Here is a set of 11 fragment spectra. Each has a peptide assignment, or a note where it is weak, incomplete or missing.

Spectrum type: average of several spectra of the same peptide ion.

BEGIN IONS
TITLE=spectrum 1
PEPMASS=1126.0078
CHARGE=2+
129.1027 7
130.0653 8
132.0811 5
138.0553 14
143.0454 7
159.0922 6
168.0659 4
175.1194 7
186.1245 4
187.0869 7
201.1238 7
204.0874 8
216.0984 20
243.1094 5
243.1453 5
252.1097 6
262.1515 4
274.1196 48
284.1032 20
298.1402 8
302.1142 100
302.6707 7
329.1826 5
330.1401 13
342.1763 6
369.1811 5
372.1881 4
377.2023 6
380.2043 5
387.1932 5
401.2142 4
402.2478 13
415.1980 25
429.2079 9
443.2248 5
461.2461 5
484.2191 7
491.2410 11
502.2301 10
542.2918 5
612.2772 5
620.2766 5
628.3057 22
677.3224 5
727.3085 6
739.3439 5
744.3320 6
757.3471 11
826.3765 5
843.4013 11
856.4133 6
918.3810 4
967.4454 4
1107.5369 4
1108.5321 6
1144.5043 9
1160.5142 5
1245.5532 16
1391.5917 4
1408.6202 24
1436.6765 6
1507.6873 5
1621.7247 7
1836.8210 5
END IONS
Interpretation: DWLSQNVYTC[Carbamidomethyl]QVEHNKET, probability 0.99
Peaks accounted for:
302.1142 → b2
274.1196 → a2
415.1980 → b3
1408.6202 → y11
628.3057 → y5
216.0984 → internal SQ
284.1032 → b2-H2O
1245.5532 → y10
330.1401 → internal SQN
757.3471 → y6
843.4013 → b7
502.2301 → b4
429.2079 → internal SQNV
1144.5043 → y9
484.2191 → b4-H2O
201.1238 → internal LS
1621.7247 → y13
856.4133 → y7
342.1763 → internal QNV
744.3320 → b6
377.2023 → y3
159.0922 → imm(W)
727.3085 → b6-NH3
252.1097 → internal HN
612.2772 → b5-H2O
243.1094 → internal QN
380.2043 → internal HNK
1507.6873 → y12
243.1453 → internal NK
1836.8210 → y15
329.1826 → internal LSQ
739.3439 → y6-H2O
826.3765 → b7-NH3
443.2248 → internal LSQN
967.4454 → y8-NH3
372.1881 → internal NKE
1391.5917 → y11-NH3

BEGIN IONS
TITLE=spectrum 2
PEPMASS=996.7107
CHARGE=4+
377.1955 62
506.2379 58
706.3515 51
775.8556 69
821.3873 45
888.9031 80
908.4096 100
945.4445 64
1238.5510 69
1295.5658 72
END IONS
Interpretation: ERNAVMVAHYYTDPEIQQLAEETGGC[Carbamidomethyl]ISDSLEMAR, probability 0.90
From protein: Quinolinate synthase (nadA, P11458)
Protein positions: 39-73
Peaks accounted for:
908.4096 → y8
888.9031 → b15²⁺
1295.5658 → y12
775.8556 → b13²⁺
1238.5510 → y11
945.4445 → b16²⁺
377.1955 → y3
506.2379 → y4
706.3515 → y6
821.3873 → y7

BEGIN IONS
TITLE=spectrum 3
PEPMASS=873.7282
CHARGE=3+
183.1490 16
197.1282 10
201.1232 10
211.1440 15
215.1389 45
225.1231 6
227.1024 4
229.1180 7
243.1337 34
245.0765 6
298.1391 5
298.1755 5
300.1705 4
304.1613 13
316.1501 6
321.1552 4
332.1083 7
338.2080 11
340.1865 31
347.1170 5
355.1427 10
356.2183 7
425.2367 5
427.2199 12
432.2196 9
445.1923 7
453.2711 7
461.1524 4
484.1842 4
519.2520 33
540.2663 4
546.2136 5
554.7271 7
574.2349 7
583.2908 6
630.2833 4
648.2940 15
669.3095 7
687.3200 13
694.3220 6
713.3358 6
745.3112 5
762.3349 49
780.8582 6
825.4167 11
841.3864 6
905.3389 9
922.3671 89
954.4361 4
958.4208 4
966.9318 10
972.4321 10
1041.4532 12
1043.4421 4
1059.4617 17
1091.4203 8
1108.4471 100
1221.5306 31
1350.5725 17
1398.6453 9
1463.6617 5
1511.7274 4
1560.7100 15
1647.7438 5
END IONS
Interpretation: EILSDEPGMSPLEIWC[Carbamidomethyl]NESQER, probability 0.99
From protein: Phosphoribosylformylglycinamidine synthase (purL, P15254)
Protein positions: 529-550
Peaks accounted for:
1108.4471 → y8
922.3671 → y7
762.3349 → y6
215.1389 → a2
243.1337 → b2
519.2520 → y4
1221.5306 → y9
340.1865 → internal PLE
1059.4617 → b10
1350.5725 → y10
183.1490 → internal PL-CO
648.2940 → y5
1560.7100 → y12
211.1440 → internal PL
304.1613 → y2
687.3200 → b6
1041.4532 → b10-H2O
427.2199 → internal SPLE
338.2080 → b3-H2O
966.9318 → y16²⁺
201.1232 → internal LS
972.4321 → b9
905.3389 → y7-NH3
432.2196 → y3
1398.6453 → b13
1091.4203 → y8-NH3
332.1083 → internal SDE
453.2711 → internal PLEI
445.1923 → internal LSDE
669.3095 → b6-H2O
356.2183 → b3
574.2349 → internal IWC[Carbamidomethyl]N
554.7271 → y8²⁺
225.1231 → b2-H2O
583.2908 → internal PGMSPL
245.0765 → internal DE
841.3864 → b8
780.8582 → y12²⁺
316.1501 → internal LSD
546.2136 → y8-NH3²⁺
425.2367 → b4-H2O
1647.7438 → y13
298.1391 → internal LSD-H2O
1463.6617 → y11
745.3112 → y6-NH3
298.1755 → internal SPL
347.1170 → internal WC[Carbamidomethyl]
540.2663 → b5-H2O
227.1024 → internal EP
1511.7274 → b14
630.2833 → y5-H2O
300.1705 → internal IW
461.1524 → internal WC[Carbamidomethyl]N
958.4208 → y16-NH3²⁺

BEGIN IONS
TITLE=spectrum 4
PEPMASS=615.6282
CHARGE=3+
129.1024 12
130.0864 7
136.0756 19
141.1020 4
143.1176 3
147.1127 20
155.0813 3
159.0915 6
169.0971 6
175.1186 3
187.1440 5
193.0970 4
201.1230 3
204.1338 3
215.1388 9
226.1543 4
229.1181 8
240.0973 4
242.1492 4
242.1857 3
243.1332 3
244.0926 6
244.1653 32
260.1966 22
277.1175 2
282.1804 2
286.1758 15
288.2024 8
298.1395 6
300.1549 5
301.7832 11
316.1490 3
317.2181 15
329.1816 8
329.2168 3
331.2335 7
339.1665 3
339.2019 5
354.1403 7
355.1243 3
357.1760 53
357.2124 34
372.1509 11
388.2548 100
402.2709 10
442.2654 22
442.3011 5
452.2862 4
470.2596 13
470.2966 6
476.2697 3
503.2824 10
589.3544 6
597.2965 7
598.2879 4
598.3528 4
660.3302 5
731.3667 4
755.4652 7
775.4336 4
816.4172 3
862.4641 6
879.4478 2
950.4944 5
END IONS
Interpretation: EQFSDGVGYSWIDTLK, probability 0.90
From protein: Asparagine synthetase B [glutamine-hydrolyzing] (asnB, P22106)
Protein positions: 451-466
Peaks accounted for:
260.1966 → y2
147.1127 → y1
136.0756 → imm(Y)
286.1758 → y5-H2O²⁺
129.1024 → y1-H2O
130.0864 → y1-NH3
589.3544 → y5
159.0915 → imm(W)
862.4641 → y7
240.0973 → b2-H2O
775.4336 → y6
242.1857 → y2-H2O
476.2697 → y4

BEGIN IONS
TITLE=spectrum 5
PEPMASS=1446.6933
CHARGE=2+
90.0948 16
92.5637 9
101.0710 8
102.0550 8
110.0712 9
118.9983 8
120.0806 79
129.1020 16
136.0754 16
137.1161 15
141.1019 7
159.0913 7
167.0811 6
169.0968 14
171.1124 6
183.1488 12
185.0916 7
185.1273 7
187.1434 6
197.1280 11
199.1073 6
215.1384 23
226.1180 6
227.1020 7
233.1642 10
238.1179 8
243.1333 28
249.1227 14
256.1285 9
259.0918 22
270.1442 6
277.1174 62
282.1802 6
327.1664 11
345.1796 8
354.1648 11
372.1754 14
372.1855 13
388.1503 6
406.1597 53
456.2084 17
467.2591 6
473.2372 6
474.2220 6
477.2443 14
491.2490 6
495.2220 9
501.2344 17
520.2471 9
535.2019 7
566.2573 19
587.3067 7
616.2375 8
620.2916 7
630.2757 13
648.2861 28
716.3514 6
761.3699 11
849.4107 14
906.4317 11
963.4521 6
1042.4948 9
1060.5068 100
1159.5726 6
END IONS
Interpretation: EIFEELFPLPSAAEC[Carbamidomethyl]VPGGPSVACSSAK, probability 0.90
From protein: Asparagine synthetase B [glutamine-hydrolyzing] (asnB, P22106)
Protein positions: 500-527
Peaks accounted for:
1060.5068 → y12
120.0806 → imm(F)
277.1174 → internal FE
406.1597 → internal FEE
648.2861 → b5
243.1333 → b2
215.1384 → a2
259.0918 → internal EE
566.2573 → y6
501.2344 → b4-H2O
456.2084 → internal PSAAE
129.1020 → y1-H2O
249.1227 → internal FE-CO
849.4107 → y9
372.1754 → internal EEL
630.2757 → b5-H2O
197.1280 → internal VP
327.1664 → internal PSAA
354.1648 → internal EEL-H2O
906.4317 → y10
761.3699 → b6
256.1285 → internal PSA
1042.4948 → y12-H2O
495.2220 → y5
238.1179 → internal PSA-H2O
616.2375 → internal PSAAEC[Carbamidomethyl]
102.0550 → a1
185.0916 → internal PS
620.2916 → a5
963.4521 → y11
167.0811 → internal PS-H2O
1159.5726 → y13
388.1503 → internal FEE-H2O
171.1124 → internal VA

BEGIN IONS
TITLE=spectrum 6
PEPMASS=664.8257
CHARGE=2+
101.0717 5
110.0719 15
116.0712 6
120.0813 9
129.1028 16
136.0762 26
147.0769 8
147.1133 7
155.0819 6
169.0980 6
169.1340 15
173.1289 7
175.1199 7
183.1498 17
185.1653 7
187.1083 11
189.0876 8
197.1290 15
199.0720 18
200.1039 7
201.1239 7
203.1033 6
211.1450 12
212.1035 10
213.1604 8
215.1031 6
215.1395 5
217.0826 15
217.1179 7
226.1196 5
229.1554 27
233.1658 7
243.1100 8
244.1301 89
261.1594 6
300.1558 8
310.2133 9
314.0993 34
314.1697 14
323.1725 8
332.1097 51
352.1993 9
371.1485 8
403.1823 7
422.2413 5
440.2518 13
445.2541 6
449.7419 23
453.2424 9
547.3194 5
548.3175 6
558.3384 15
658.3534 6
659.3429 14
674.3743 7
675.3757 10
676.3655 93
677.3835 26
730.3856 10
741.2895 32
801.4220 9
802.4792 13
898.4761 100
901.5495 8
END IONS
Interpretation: DTDVPAGDIGVGGR, probability 0.99
From protein: NADP-specific glutamate dehydrogenase (gdhA, P00370)
Protein positions: 161-174
Peaks accounted for:
898.4761 → y10
332.1097 → b3
314.0993 → b3-H2O
449.7419 → y10²⁺
199.0720 → b2-H2O
217.0826 → b2
558.3384 → y6
730.3856 → y8
801.4220 → y9
189.0876 → a2
175.1199 → y1
445.2541 → y5
226.1196 → internal PAG

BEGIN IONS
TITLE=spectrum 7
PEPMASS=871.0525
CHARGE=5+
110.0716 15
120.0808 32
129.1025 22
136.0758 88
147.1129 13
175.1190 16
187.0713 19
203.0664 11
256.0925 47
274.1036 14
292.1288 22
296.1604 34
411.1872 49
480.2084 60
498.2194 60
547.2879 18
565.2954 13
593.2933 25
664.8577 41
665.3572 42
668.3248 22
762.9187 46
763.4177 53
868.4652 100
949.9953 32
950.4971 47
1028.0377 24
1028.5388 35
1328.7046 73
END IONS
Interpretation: E[Glu->pyro-Glu]IADSIGAYLFVDMAHVAGLVAAGVYPNPVPHAHVVTTTTHK, probability 0.90
From protein: Serine hydroxymethyltransferase (glyA, P0A825)
Protein positions: 188-229
Peaks accounted for:
868.4652 → y16²⁺
136.0758 → imm(Y)
1328.7046 → y12
498.2194 → b5
480.2084 → b5-H2O
763.4177 → y14²⁺ 13C
411.1872 → b4
950.4971 → y17²⁺ 13C
256.0925 → internal ADS-H2O
762.9187 → y14²⁺
665.3572 → y12²⁺ 13C
664.8577 → y12²⁺
1028.5388 → y19²⁺ 13C
296.1604 → b3
949.9953 → y17²⁺
120.0808 → imm(F)
593.2933 → b6-H2O
1028.0377 → y19²⁺
292.1288 → internal GAY
668.3248 → b7
129.1025 → y1-H2O
187.0713 → internal AD
110.0716 → imm(H)
274.1036 → internal ADS
147.1129 → y1
203.0664 → internal DS

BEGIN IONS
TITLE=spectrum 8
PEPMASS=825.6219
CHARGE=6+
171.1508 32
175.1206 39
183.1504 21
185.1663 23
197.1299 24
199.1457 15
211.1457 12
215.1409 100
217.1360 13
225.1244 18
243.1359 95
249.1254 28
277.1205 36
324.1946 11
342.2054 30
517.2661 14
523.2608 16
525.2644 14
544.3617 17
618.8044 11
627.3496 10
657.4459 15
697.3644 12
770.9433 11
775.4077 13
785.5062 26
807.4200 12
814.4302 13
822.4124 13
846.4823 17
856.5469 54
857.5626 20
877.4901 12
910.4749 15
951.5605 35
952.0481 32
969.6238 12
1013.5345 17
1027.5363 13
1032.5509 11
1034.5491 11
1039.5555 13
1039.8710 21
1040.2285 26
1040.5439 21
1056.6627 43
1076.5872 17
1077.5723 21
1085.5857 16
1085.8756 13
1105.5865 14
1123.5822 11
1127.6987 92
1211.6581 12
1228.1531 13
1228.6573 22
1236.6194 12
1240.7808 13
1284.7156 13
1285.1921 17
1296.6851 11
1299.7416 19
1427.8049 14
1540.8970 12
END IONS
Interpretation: ELVLGVVSHN[Deamidated]FRPEFINRIDEVVVFHPLGEQHIASIAQIQLKR, probability 0.55; alternatively ELVLGVVSHNFRPEFIN[Deamidated]RIDEVVVFHPLGEQHIASIAQIQLKR, probability 0.35
The peaks do not settle the modification site.
From protein: Chaperone protein ClpB (clpB, P63284)
Protein positions: 739-781
Peaks accounted for for the first candidate:
215.1409 → a2
243.1359 → b2
1127.6987 → y10
856.5469 → y7
1056.6627 → y9
175.1206 → y1
277.1205 → internal EF
951.5605 → y17²⁺
952.0481 → y17²⁺ 13C
171.1508 → internal VV-CO
342.2054 → b3
249.1254 → internal EF-CO
785.5062 → y6
183.1504 → internal PL-CO
857.5626 → y7 13C
225.1244 → b2-H2O
544.3617 → y4
846.4823 → y15²⁺
199.1457 → internal VV
657.4459 → y5
525.2644 → internal PLGEQ
1240.7808 → y11
211.1457 → internal PL
969.6238 → y8
1032.5509 → b10-NH3
324.1946 → b3-H2O

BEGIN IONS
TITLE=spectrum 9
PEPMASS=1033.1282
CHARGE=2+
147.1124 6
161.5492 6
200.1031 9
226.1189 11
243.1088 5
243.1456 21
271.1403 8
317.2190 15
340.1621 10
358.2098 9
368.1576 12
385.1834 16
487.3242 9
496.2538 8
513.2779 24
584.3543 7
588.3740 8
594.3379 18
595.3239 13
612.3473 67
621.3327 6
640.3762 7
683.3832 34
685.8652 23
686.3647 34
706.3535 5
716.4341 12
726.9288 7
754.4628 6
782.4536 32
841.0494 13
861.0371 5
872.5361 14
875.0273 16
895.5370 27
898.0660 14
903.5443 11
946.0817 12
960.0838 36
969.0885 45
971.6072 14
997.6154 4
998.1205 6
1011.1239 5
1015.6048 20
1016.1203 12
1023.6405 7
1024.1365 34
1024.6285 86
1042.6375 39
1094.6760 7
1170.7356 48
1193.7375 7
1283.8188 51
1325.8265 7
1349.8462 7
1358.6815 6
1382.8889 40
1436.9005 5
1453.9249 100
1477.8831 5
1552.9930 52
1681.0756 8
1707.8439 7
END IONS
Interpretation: EAAIIGGGIASALLSLALLRR, probability 0.60
Peaks accounted for:
1453.9249 → y14
1024.6285 → parent-NH3²⁺
612.3473 → b7
1283.8188 → y12
960.0838 → y20-NH3²⁺
1024.1365 → parent-H2O²⁺
782.4536 → b9
594.3379 → b7-H2O
841.0494 → y17²⁺
946.0817 → b20²⁺
1681.0756 → y17
584.3543 → a7
754.4628 → a9
1436.9005 → y14-NH3

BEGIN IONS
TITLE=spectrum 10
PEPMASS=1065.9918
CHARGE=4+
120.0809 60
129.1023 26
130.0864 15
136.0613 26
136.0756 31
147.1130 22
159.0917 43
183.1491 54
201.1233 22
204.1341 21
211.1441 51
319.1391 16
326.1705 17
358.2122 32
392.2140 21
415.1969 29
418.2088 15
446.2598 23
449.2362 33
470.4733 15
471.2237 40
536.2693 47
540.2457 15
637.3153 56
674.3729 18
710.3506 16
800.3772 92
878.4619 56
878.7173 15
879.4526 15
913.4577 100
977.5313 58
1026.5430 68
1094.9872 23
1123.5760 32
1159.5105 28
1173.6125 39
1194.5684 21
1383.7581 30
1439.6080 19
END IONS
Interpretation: DLWWHDLVEQASDQHQAEEMNAEDPLFILYTSGSTGK, probability 0.90
From protein: Acetyl-coenzyme A synthetase (acs, P27550)
Protein positions: 234-270
Peaks accounted for:
913.4577 → y9
800.3772 → y8
1026.5430 → y10
120.0809 → imm(F)
637.3153 → y7
183.1491 → internal PL-CO
211.1441 → internal PL
536.2693 → y6
159.0917 → imm(W)
1173.6125 → y11
449.2362 → y5
358.2122 → internal PLF
136.0756 → imm(Y)
1383.7581 → y13
415.1969 → b3
1159.5105 → b19²⁺
129.1023 → y1-H2O
1094.9872 → b18²⁺
147.1130 → y1
201.1233 → a2
1194.5684 → b9
204.1341 → y2
392.2140 → y4
1439.6080 → b24²⁺
326.1705 → internal DPL
130.0864 → y1-NH3
878.7173 → b22³⁺

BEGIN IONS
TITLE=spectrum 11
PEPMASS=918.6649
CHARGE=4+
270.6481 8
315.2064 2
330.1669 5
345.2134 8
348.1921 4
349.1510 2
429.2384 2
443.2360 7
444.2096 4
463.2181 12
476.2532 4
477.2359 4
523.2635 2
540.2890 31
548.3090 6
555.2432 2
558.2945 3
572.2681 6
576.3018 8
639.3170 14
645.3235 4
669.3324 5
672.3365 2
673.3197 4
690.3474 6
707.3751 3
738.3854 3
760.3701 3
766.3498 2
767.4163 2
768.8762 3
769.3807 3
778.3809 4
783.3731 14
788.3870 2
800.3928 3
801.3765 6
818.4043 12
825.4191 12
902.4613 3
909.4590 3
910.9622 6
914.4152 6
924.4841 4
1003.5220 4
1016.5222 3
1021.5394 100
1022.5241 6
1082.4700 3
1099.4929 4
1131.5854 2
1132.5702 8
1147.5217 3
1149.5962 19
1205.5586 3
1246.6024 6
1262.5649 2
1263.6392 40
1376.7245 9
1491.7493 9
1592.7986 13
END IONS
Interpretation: EGNDFYHEM[Oxidation]TDSNVIDKVSLVYGQMNEPPGNR, probability 0.60
Peaks accounted for:
540.2890 → y5
783.3731 → y7
270.6481 → y5²⁺
443.2360 → y4
914.4152 → y8
669.3324 → y6
1099.4929 → y10
1082.4700 → y10-NH3
766.3498 → y7-NH3
1262.5649 → y11
523.2635 → y5-NH3

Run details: Species: Escherichia coli. Precursors were fragmented using HCD.